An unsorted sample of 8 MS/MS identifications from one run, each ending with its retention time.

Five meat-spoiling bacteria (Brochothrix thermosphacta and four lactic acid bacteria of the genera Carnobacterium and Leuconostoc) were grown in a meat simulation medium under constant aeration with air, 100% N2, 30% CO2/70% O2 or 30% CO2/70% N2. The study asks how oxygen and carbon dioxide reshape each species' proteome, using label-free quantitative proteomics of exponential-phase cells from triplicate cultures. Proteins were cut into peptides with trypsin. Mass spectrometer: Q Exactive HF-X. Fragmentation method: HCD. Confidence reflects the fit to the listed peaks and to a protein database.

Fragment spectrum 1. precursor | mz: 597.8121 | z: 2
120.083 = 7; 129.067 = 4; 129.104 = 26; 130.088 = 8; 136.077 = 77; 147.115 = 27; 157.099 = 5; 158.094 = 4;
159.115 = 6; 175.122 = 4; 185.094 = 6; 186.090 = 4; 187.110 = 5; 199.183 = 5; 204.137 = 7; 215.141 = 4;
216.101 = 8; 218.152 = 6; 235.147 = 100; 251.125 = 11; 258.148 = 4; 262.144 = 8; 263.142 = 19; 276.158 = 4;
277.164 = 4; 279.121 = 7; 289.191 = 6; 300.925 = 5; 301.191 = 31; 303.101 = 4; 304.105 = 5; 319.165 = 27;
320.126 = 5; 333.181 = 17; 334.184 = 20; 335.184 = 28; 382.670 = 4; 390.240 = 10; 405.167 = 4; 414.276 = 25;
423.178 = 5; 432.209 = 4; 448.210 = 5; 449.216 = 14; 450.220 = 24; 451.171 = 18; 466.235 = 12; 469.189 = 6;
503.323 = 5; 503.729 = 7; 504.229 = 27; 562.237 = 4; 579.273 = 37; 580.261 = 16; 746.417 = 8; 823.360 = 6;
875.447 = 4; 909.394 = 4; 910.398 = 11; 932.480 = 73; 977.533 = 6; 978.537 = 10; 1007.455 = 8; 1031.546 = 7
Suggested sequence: YVGENELTAAK - 99%
Identified fragments:
129.104	y1-18
130.088	y1-17
136.077	imm(Y)
147.115	y1
218.152	y2
235.147	a2
263.142	b2
289.191	y3
390.240	y4
503.323	y5
746.417	y7
932.480	y9
1031.546	y10
Recorded at 36.3 min

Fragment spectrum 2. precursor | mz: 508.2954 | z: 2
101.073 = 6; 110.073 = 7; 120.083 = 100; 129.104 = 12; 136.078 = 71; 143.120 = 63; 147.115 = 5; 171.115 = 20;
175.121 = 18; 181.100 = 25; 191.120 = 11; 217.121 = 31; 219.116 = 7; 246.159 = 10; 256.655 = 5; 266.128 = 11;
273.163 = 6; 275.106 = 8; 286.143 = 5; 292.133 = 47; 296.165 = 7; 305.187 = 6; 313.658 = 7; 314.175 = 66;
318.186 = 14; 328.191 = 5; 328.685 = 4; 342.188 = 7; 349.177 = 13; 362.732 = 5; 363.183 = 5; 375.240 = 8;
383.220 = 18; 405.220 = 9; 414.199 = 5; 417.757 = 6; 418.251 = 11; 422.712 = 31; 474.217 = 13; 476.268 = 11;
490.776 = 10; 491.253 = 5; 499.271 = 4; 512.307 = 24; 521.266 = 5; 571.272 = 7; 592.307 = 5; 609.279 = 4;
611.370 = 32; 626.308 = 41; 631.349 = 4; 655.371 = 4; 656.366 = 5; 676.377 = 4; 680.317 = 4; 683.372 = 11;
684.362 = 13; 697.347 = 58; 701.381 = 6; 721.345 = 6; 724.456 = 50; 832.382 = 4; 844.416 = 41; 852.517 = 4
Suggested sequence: YQIVHTVR - 99%
Identified fragments:
101.073	imm(Q)
110.073	imm(H)
136.078	imm(Y)
175.121	y1
256.655	y4^2
275.106	b2-17
292.133	b2
362.732	y6^2
375.240	y3
405.220	b3
417.757	y7-18^2
418.251	y7-17^2
611.370	y5
724.456	y6
852.517	y7
Probably co-isolated: GLFANEHAR/2 at m/z 507.76, with b2 171.115, y2 246.159, b3 318.186, y3 383.220, y5 626.308, y6 697.347, y7 844.416
Recorded at 30.9 min

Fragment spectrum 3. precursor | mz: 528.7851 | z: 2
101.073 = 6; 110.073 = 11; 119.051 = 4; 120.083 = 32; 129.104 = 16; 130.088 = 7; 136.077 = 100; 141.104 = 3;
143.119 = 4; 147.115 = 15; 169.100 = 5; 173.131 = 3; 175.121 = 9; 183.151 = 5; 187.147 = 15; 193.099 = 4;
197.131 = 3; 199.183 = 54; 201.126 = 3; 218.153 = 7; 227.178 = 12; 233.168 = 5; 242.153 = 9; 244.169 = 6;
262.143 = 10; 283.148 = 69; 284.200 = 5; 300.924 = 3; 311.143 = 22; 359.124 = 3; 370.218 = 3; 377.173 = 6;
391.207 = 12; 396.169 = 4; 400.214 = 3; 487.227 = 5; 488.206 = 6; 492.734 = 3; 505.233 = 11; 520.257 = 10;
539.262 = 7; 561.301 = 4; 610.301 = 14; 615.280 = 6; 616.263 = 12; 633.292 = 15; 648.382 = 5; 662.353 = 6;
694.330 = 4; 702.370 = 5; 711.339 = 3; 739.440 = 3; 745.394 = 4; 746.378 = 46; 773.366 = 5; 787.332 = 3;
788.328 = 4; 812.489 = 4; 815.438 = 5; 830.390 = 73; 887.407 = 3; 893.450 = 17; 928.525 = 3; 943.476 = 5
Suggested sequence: LIGYASNYR - 99%
Identified fragments:
136.077	imm(Y)
175.121	y1
199.183	a2
227.178	b2
284.200	b3
539.262	y4
610.301	y5
773.366	y6
830.390	y7
943.476	y8
Recorded at 37.6 min

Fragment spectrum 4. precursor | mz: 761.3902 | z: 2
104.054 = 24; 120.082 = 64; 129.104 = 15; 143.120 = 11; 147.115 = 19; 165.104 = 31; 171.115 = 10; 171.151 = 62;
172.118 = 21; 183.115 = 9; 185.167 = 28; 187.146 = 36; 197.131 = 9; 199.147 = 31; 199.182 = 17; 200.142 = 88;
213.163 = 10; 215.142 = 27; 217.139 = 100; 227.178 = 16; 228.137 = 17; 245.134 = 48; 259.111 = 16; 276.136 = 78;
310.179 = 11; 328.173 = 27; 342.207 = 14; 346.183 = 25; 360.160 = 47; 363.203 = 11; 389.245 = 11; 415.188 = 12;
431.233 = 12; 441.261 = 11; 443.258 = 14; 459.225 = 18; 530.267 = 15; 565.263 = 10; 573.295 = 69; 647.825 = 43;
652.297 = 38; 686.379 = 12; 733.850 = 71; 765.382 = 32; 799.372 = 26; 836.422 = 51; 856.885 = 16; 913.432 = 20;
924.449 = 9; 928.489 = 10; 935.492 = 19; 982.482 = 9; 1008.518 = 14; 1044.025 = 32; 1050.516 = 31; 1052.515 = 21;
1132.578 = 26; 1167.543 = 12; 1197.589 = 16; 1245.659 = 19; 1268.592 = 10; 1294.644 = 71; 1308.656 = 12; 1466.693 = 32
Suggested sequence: NIPFDVALSSDTSR - 99%
Identified fragments:
120.082	imm(F)
200.142	a2
228.137	b2
360.160	int(PFD)
363.203	y3
530.267	int(PFDVA)
565.263	y5
647.825	y12^2
652.297	y6
765.382	y7
836.422	y8
935.492	y9
1050.516	y10
1197.589	y11
1294.644	y12
Recorded at 52.4 min

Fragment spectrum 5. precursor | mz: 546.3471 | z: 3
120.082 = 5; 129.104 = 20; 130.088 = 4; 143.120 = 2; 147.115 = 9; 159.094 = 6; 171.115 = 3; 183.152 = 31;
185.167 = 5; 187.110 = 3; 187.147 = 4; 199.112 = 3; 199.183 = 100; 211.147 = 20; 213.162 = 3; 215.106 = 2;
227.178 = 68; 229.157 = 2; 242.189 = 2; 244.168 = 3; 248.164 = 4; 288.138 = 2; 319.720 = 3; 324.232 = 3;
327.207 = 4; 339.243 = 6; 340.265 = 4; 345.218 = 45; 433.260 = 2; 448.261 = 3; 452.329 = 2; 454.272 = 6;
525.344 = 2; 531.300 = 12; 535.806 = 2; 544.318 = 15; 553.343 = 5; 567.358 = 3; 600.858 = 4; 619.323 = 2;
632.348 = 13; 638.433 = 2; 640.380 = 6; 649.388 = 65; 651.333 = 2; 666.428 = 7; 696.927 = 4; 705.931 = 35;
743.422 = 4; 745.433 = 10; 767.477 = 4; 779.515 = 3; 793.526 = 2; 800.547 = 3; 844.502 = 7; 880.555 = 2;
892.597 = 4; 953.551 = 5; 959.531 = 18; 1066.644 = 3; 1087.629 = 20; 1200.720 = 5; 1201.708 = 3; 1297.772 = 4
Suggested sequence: LIIPIKDVLTWPTK - 99%
Identified fragments:
129.104	y1-18
130.088	y1-17
147.115	y1
159.094	imm(W)
171.115	int(PT-28)
183.152	int(IP-28)
185.167	int(VL-28)
187.110	int(DV-28)
199.112	int(PT)
199.183	a2
211.147	int(IP)
213.162	int(VL)
215.106	int(DV)
227.178	b2
242.189	int(IK)
248.164	y2
288.138	int(TW)
324.232	int(IIP)
327.207	y3-18
339.243	int(PIK)
340.265	b3
345.218	y3
433.260	y11^3
452.329	int(IPIK)
454.272	int(PIKD)
531.300	y4
535.806	y9-17^2
544.318	y9^2
553.343	int(PIKDV)
600.858	y10^2
632.348	y5
640.380	y11-18^2
649.388	y11^2
666.428	int(PIKDVL)
696.927	y12-18^2
705.931	y12^2
745.433	y6
793.526	b7
844.502	y7
892.597	b8
959.531	y8
1087.629	y9
1200.720	y10
1297.772	y11
Recorded at 60.1 min

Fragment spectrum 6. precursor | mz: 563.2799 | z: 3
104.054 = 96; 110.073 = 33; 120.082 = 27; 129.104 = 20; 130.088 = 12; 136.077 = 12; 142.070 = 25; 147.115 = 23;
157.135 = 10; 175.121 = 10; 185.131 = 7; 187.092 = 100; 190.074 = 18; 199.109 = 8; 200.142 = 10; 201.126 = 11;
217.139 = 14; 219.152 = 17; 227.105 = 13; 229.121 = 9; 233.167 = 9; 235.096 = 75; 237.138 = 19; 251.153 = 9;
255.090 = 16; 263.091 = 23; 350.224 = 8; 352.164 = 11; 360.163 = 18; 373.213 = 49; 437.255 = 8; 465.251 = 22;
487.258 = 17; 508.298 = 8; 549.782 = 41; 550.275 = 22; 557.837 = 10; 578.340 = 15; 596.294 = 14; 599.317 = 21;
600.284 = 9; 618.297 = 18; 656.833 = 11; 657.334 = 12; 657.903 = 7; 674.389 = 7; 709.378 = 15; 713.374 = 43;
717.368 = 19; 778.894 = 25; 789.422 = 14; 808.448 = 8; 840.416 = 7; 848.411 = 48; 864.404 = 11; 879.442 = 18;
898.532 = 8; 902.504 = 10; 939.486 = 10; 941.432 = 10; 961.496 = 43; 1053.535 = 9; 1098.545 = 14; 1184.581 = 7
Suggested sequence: MMLDVHLMVMNPEK - 99%
Identified fragments:
104.054	imm(M)
110.073	imm(H)
129.104	y1-18
130.088	y1-17
147.115	y1
199.109	int(PE-28)
201.126	int(LD-28)
227.105	int(PE)
229.121	int(LD)
235.096	a2
237.138	int(VH)
251.153	int(HL)
263.091	b2
350.224	int(VHL)
352.164	int(DVH)
360.163	int(MLD)
373.213	y3
465.251	int(LDVH)
487.258	y4
549.782	y9^2
599.317	y10^2
600.284	y5-18
618.297	y5
656.833	y11^2
657.334	y11^2 M+1
713.374	y12^2
717.368	y6
778.894	y13^2
840.416	b7
848.411	y7
961.496	y8
Recorded at 55.3 min

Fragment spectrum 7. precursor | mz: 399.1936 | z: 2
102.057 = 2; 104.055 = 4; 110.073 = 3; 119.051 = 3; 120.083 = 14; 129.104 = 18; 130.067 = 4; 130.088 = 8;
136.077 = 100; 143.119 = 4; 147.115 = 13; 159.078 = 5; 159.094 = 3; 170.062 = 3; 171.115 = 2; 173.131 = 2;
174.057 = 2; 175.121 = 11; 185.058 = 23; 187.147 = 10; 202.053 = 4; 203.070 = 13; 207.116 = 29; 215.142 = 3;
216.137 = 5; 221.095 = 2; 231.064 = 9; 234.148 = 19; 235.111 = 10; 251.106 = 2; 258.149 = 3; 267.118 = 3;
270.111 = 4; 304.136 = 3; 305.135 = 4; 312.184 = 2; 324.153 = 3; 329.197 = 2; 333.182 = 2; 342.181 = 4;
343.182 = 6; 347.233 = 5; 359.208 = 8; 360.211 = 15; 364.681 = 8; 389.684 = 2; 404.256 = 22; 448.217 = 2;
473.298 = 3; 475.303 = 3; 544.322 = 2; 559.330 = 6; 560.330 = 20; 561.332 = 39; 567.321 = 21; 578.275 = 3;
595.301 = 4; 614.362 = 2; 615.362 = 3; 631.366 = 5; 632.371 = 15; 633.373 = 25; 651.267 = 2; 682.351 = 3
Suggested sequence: DDYGLSK - 99%
Identified fragments:
129.104	y1-18
130.088	y1-17
136.077	imm(Y)
147.115	y1
203.070	a2
216.137	y2-18
231.064	b2
234.148	y2
258.149	int(GLS)
347.233	y3
404.256	y4
567.321	y5
651.267	b6
682.351	y6
Recorded at 30.6 min

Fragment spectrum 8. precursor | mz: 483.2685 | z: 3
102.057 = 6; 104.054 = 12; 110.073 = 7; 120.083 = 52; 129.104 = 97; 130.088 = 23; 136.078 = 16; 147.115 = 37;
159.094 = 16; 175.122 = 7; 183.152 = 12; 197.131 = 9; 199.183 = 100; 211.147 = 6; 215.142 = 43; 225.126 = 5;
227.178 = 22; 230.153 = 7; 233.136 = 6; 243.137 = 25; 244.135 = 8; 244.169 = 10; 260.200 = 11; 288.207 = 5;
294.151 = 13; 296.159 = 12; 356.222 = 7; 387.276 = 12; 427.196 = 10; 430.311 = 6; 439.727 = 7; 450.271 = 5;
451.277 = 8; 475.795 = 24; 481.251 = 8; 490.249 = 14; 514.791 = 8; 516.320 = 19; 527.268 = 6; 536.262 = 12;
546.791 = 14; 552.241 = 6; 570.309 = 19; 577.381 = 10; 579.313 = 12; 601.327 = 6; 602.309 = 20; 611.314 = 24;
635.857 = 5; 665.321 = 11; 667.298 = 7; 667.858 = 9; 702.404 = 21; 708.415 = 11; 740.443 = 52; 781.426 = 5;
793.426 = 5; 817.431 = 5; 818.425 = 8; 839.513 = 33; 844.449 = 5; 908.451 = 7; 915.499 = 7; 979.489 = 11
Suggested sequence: LIELADKLEEM(ox)K - 99%
Identified fragments:
102.057	imm(E)
104.054	imm(M)
129.104	y1-18
130.088	y1-17
147.115	y1
199.183	a2
227.178	b2
230.153	y2-64
294.151	y2
356.222	b3
490.249	y8^2
514.791	y9-64^2
546.791	y9^2
552.241	y4
579.313	y10-64^2
601.327	y5-64
602.309	y10-18^2
611.314	y10^2
635.857	y11-64^2
665.321	y5
667.858	y11^2
793.426	y6
844.449	y7-64
908.451	y7
979.489	y8
Recorded at 45.1 min